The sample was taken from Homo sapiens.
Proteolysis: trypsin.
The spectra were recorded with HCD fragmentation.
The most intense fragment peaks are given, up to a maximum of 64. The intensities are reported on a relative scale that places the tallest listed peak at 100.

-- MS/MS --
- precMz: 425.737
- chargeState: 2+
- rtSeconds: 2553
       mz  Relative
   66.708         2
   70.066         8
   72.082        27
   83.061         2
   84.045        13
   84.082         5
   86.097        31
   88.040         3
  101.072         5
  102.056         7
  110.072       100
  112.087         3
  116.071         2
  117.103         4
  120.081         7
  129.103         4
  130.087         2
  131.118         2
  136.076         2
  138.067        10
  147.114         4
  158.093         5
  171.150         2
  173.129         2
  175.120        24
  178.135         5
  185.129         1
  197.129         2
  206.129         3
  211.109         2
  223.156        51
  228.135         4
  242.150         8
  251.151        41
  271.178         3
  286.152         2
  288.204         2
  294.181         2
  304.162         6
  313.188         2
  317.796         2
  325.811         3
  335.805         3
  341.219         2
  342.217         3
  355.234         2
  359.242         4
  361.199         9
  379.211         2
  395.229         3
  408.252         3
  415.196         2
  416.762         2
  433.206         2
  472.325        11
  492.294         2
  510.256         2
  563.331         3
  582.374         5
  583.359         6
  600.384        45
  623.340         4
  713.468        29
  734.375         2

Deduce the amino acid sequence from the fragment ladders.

With m/z 425.737 and charge 2+, the precursor has a neutral mass of 849.459 Da.

Stepping through the y ions from the C-terminus, beginning from water plus a proton (19.018):
y1 147.114: +128.096 = K
y2 294.181: +147.067 = F
y3 395.229: +101.048 = T
y4 510.256: +115.027 = D
y5 623.340: +113.084 = L/I
Whole peptide (MH+) minus the last y ion: 227.13 = a gap (could be A + R, or L/I + N, or Q + V, in either order)

For the b series, read from the N-terminus and start from a proton (1.007):
b2 228.135: +227.128 = a gap (could be A + R, or L/I + N, or Q + V, in either order)
b3 341.219: +113.084 = L/I

So far the sequence reads [227.128]LDTFK, with masses in place of the unread parts. Read L as L or I.

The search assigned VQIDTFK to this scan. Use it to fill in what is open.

Gap 227.128 -> VQ (227.127)
Peptide mass: 849.460 Da (calculated).

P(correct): 98%
Labelled peaks:
72.08 → immonium V
84.05 → immonium Q-NH3
84.08 → immonium K-NH3
86.10 → immonium L/I
88.04 → immonium D
101.07 → immonium Q
120.08 → immonium F
129.10 → y1-H2O
130.09 → y1-NH3
147.11 → y1
211.11 → b2-NH3
228.14 → b2
294.18 → y2
341.22 → b3
395.23 → y3
510.26 → y4
623.34 → y5
734.38 → y6-NH3